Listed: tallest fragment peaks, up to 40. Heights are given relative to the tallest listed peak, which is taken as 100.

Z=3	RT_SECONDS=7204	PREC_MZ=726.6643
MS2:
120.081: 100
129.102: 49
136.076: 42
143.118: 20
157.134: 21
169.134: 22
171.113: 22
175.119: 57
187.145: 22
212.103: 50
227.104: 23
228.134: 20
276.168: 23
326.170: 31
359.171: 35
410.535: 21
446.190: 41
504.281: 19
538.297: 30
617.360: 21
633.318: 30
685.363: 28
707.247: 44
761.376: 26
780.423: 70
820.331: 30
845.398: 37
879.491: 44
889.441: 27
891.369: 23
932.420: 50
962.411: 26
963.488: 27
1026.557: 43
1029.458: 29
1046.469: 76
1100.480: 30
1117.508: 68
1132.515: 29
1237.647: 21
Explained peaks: imm(F) 120.081, imm(Y) 136.076, int(VA-CO) 143.118, int(VA) 171.113, y1 175.119, int(GVA) 228.134, y4 538.297, y5 685.363, b7 820.331, y6 845.398, b8 891.369, y7 932.420, b9 962.411, y8 1046.469, y9-NH3 1100.480, y9 1117.508, b11 1132.515
Suggested sequence: IC[Carbamidomethyl]EC[Propionamide]SGVAAVANSC[Carbamidomethyl]FSYLR [0.65]
Measured neutral mass: 2176.971 Da

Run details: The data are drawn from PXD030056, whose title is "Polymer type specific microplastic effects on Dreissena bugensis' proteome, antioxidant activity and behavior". Sample species: Dreissena rostriformis bugensis. The sample: material: digestive gland. The digesting enzyme was trypsin. Acquired on Q Exactive HF-X.